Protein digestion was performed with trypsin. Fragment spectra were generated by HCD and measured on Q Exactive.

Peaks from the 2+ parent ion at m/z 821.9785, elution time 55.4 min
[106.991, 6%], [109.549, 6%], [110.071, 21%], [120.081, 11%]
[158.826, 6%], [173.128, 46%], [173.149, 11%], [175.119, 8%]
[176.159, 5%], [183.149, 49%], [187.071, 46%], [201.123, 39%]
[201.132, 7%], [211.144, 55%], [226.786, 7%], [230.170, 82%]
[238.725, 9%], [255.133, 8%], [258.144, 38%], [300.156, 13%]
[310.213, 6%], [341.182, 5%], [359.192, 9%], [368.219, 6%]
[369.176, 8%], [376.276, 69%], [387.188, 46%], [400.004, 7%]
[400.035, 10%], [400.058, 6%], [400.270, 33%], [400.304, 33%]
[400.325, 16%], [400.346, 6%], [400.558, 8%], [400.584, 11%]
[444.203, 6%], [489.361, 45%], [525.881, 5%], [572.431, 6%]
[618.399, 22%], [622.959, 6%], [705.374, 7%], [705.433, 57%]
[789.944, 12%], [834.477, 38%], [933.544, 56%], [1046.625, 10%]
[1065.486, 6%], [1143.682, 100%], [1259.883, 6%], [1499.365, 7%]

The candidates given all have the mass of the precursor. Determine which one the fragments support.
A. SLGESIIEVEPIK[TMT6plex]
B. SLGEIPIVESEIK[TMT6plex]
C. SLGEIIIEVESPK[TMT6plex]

Selected: B, SLGEIPIVESEIK[TMT6plex].

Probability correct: 99%
Assignments:
ion	m/z
y1	376.276
y2	489.361
y3	618.399
y4	705.433
y5	834.477
y6	933.544
y7	1046.625
y8	1143.682
b2	201.123
b3	258.144
b4	387.188
b4-18	369.176
a2	173.128
a4	359.192
IP-28 internal	183.149
GE internal	187.071
IP internal	211.144
LGE internal	300.156
PIV internal	310.213
intact tag	230.170